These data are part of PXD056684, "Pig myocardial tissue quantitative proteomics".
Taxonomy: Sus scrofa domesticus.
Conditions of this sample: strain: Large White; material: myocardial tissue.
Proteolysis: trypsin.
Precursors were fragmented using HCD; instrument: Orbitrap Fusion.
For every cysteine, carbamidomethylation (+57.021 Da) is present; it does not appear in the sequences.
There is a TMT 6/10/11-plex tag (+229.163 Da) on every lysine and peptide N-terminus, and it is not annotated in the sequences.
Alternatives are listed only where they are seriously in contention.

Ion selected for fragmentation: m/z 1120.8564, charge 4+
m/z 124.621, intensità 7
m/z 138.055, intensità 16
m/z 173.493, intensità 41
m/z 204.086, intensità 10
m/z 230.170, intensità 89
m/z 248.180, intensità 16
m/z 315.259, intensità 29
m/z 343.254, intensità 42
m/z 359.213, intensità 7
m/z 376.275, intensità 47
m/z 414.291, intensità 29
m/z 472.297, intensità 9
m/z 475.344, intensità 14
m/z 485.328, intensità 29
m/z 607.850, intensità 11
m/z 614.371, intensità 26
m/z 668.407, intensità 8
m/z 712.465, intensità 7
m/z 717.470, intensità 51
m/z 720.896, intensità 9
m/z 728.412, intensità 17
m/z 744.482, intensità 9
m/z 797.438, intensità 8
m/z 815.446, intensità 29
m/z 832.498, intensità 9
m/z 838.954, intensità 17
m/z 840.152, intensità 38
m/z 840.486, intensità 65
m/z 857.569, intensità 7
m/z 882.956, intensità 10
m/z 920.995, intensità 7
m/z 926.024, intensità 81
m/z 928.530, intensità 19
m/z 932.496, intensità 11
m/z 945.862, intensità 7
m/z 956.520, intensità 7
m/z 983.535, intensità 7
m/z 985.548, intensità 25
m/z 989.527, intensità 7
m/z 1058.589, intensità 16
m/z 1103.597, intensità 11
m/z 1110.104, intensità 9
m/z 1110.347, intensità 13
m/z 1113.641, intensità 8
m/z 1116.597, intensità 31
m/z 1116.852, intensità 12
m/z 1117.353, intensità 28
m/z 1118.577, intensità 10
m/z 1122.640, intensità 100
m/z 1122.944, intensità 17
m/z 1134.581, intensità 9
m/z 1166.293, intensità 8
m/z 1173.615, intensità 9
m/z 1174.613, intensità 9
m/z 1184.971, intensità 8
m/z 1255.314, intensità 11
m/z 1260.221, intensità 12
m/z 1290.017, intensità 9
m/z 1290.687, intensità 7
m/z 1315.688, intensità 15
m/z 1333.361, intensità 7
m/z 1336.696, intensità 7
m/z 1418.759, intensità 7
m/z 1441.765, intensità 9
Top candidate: IAAENSIGMGPFVETTDALVIRDPITVPERPEDLEVK - very high, 99%
Molecular formula: C193[13C]8H329N47[15N]2O63S
Calculated mass: 4479.3977 Da
Mass error: -0.3 ppm
Matched intensity: 62%
Bond coverage: 21 of 36
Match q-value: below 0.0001
Measured neutral mass: 4479.396 Da
Stretches of unproven order: P11-E14, T15-D17, A18-R22, P24-V27, P28-E29, P31-E32, L34-E35
What each peak is:
m/z 230.170: cleaved tag
m/z 315.259: a1
m/z 343.254: b1
m/z 376.275: y1
m/z 414.291: b2
m/z 475.344: y2
m/z 485.328: b3
m/z 607.850: y8++
m/z 614.371: b4
m/z 717.470: y4
m/z 720.896: y10++
m/z 728.412: b5
m/z 797.438: b6-H2O
m/z 815.446: b6
m/z 832.498: y5
m/z 840.152: y20+++
m/z 840.486: y20+++ isotope
m/z 926.024: y14++
m/z 928.530: b7
m/z 945.862: y23+++
m/z 983.535: y15++
m/z 985.548: b8
m/z 1058.589: y7
m/z 1116.597: b9
m/z 1173.615: b10
m/z 1174.613: b10 isotope
m/z 1184.971: y30+++
m/z 1255.314: b33+++
m/z 1315.688: b23++